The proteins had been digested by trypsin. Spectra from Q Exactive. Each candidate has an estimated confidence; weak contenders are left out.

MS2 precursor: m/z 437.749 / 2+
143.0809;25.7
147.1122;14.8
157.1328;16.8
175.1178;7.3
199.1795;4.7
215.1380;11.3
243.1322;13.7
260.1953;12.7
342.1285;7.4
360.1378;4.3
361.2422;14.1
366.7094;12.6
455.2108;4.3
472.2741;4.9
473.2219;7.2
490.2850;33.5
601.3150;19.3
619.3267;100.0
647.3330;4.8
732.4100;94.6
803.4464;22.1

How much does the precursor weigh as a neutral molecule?
The calculation (m/z − 1.00728) × 2 returns 873.483 Da.

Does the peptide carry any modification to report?
No, nothing to report.

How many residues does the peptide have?
Residue count: 8.

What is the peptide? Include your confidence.
AAIEETLK [very high]

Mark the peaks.
y5 (619.33); y6 (732.41); y4 (490.29); b2 (143.08); y7 (803.45); y5-H2O (601.32); y1 (147.11); y3 (361.24); int. IE (243.13); y2 (260.20); y6^2 (366.71); int. TL (215.14); int. EET-H2O (342.13); int. IEET (473.22); y4-H2O (472.27); int. EET (360.14)

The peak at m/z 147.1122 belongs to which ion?
m/z 147.1122 represents y1, namely the last residue (K), charge 1+.

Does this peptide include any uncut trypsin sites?
There are none.